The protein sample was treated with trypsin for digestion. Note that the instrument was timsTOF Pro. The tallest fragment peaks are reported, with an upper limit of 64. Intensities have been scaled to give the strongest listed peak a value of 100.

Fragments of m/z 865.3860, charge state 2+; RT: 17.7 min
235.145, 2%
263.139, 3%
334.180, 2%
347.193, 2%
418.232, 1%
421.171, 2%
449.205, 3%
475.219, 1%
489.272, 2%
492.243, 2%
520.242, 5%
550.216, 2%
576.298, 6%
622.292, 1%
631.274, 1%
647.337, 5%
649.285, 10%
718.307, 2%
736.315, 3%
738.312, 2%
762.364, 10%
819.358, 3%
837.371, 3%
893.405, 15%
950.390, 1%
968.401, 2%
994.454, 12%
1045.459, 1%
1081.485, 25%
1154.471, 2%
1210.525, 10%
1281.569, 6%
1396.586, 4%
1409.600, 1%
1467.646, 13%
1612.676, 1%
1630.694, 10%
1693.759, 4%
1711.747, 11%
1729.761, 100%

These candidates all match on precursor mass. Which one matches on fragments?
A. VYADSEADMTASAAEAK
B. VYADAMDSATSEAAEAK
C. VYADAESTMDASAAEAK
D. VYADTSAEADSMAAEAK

It's C: VYADAESTMDASAAEAK. b and y ions matched to peaks: 15 for A, 12 for B, 23 for C and 12 for D.

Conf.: very high, 99%
Annotation:
a2 235.145
b2 263.139
b3 334.180
y3 347.193
y4 418.232
internal YADA 421.171
b4 449.205
y5 489.272
a5 492.243
b5 520.242
y6 576.298
b6-H2O 631.274
y7 647.337
b6 649.285
b7-H2O 718.307
b7 736.315
y8 762.364
b8-H2O 819.358
b8 837.371
y9 893.405
b9-H2O 950.390
b9 968.401
y10 994.454
y11 1081.485
b11 1154.471
y12 1210.525
y13 1281.569
y14 1396.586
y15 1467.646
y16-H2O 1612.676
y16 1630.694
p 1729.761